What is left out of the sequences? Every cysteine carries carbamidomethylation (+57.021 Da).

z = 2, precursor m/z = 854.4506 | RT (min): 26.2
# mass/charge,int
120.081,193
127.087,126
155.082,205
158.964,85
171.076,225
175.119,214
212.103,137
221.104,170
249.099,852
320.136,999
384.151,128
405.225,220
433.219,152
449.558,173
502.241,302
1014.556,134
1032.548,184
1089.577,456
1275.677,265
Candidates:
* (-17.03)-QHALSVGPQTTMLSVR (0.90)
Formula: C73H122N22O23S
Bonds covered: 6 of 15
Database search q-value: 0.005
Protein: Collagen alpha-1(XII) chain (COL12A1, A0A3Q2HPX3)
Position in protein: 377-392
Taxon: Equus caballus
Interpreted peaks: 127.087: int GP-CO, 155.082: int GP, 175.119: y1, 221.104: a2, 249.099: b2, 320.136: b3, 405.225: a4, 433.219: b4, 502.241: b5-H2O, 1014.556: y9-H2O, 1032.548: y9, 1089.577: y10, 1275.677: y12

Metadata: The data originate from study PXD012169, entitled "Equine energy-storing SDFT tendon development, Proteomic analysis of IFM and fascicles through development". Sample: Equus caballus. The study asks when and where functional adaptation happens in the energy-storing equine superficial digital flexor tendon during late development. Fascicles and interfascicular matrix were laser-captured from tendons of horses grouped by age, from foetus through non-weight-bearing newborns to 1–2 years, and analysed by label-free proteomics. The sample: material: superficial digital flexor tendon fascicles; time: foetus (6-9 months gestation). The protease here was trypsin. Run on Q Exactive.